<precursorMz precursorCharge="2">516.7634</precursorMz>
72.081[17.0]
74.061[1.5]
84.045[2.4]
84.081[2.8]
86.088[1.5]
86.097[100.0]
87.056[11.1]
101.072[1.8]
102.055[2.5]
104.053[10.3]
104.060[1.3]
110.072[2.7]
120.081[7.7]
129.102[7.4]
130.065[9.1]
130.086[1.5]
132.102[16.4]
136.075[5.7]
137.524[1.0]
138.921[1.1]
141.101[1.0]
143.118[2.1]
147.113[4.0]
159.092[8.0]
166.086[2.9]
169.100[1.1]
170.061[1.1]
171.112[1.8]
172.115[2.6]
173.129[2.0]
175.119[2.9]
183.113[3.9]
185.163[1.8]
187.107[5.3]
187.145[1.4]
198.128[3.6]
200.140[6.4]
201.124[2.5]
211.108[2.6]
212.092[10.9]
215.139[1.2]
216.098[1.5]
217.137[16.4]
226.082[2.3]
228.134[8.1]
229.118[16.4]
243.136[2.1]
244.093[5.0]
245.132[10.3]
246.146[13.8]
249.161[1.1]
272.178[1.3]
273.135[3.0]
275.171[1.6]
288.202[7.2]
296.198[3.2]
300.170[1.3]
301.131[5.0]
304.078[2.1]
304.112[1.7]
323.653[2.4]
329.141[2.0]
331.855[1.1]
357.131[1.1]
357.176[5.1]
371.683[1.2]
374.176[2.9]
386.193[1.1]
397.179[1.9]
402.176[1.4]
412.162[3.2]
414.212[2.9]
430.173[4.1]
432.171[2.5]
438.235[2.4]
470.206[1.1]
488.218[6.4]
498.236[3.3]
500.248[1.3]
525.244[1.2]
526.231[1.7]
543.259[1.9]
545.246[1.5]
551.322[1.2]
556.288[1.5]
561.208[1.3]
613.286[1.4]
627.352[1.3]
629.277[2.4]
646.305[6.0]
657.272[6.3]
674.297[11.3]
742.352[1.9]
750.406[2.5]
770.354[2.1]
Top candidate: MLENWLNL (prob. 99%)
Monoisotopic mass: 1031.5110 Da
Intensity explained: 62%
Bond coverage: 6 of 7
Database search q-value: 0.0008
Order not fixed by the main ion series: M1-L2
Identified fragments: 84.045 = E-H2O immonium, 86.097 = L/I immonium, 87.056 = N immonium, 102.055 = E immonium, 104.053 = M immonium, 132.102 = y(1), 159.092 = W immonium, 215.139 = int LE-CO, 216.098 = int EN-CO, 217.137 = a(2), 226.082 = int EN-H2O, 228.134 = y(2)-H2O, 229.118 = y(2)-NH3, 243.136 = int LE, 244.093 = int EN, 245.132 = b(2), 246.146 = y(2), 272.178 = int WL-CO, 273.135 = int NW-CO, 300.170 = int WL, 301.131 = int NW, 357.176 = int LEN, 374.176 = b(3), 412.162 = int ENW-H2O, 414.212 = int NWL, 430.173 = int ENW, 470.206 = b(4)-H2O, 488.218 = b(4), 543.259 = int LENW, 646.305 = a(5), 657.272 = b(5)-NH3, 674.297 = b(5), 770.354 = b(6)-NH3

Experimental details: Organism(s): Maribacter sp. MAR_2009_72. The sample: strain: MAR_2009_72 (DSM 29384); material: cells; medium: HaHa_100V with 0.3 g/L casamino acids; treatment: galactose; dose: 2 g/L; time: harvest at OD600 0.25. The protein sample was treated with trypsin for digestion. These are HCD spectra acquired on Q Exactive HF.